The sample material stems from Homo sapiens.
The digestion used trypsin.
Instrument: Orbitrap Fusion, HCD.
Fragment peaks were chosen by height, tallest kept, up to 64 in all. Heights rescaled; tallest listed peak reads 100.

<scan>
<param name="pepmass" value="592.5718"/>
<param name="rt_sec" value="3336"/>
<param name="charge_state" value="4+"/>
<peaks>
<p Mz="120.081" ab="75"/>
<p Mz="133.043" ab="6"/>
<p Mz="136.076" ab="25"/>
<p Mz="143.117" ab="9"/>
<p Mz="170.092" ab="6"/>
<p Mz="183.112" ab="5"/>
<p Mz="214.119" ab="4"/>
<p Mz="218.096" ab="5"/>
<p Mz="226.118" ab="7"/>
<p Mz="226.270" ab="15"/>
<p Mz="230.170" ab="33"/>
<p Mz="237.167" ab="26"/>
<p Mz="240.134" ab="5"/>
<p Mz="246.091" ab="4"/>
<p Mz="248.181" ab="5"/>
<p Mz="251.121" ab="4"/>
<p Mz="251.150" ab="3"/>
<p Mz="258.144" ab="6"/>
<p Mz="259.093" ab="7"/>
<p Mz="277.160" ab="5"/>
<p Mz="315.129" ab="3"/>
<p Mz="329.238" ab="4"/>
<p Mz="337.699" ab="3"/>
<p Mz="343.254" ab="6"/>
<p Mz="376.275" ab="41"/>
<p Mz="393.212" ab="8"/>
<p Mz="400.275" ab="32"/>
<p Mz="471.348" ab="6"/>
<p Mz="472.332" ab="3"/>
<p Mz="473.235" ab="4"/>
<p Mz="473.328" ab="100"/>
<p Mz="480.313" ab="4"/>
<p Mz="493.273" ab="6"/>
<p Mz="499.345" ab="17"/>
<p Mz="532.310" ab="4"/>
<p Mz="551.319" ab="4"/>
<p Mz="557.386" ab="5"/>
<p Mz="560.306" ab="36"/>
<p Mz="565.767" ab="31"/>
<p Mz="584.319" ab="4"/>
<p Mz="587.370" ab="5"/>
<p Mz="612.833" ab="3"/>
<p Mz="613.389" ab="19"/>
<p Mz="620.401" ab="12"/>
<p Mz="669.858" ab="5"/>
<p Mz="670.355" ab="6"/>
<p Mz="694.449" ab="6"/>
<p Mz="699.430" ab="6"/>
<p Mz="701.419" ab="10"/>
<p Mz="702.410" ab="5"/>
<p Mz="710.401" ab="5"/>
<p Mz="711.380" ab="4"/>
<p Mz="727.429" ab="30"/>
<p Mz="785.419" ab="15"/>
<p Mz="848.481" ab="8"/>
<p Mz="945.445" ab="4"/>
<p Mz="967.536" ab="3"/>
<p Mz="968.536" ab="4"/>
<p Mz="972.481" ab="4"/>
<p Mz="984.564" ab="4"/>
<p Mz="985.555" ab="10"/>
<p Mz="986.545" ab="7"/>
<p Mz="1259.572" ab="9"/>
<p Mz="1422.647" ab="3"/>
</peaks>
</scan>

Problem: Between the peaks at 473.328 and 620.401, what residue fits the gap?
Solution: Gap 147.073: phenylalanine (F), residue mass 147.068.

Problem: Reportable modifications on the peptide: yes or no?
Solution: Yes; a TMT 6/10/11-plex tag on the N-terminus, carbamidomethylation on C3, carbamidomethylation on C6 and a TMT 6/10/11-plex tag on K16.

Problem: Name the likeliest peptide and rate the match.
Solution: (+229.16)-VAC(+57.02)PQC(+57.02)NAEYLIVFPK(+229.16) (99%)

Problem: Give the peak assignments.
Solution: 120.081: Imm-F | 133.043: Imm-C(cam) | 136.076: Imm-Y | 226.118: internal-PQ | 230.170: intact tag | 237.167: y2^2 | 315.129: internal-NAE | 329.238: b1 | 376.275: y1 | 400.275: b2 | 473.328: y2 | 532.310: a3 | 560.306: b3 | 620.401: y3 | 785.419: b5 | 945.445: b6 | 1259.572: b9 | 1422.647: b10